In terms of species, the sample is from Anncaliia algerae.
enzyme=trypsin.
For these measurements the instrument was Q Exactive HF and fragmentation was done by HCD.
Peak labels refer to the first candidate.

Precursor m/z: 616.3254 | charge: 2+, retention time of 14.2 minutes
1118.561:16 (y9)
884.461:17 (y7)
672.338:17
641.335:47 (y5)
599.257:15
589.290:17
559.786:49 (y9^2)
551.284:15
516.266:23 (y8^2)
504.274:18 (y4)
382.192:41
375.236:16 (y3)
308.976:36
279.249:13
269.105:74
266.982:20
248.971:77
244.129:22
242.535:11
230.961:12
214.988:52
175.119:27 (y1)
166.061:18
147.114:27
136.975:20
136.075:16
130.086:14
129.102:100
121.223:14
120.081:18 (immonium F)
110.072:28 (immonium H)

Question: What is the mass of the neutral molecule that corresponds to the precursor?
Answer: First m/z − 1.00728, then × 2: 1230.636 Da.

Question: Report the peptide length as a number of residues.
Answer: 10 residues long.

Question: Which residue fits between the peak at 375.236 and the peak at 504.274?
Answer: Measured gap 129.038 versus residue mass 129.043: a match to glutamate (E).

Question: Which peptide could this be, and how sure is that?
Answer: ISFDKHEISR [99%]

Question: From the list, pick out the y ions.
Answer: y1, y3, y4, y5, y7, y8 and y9.

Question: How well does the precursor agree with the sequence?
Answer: Calc. m/z 616.3251, error +0.5 ppm.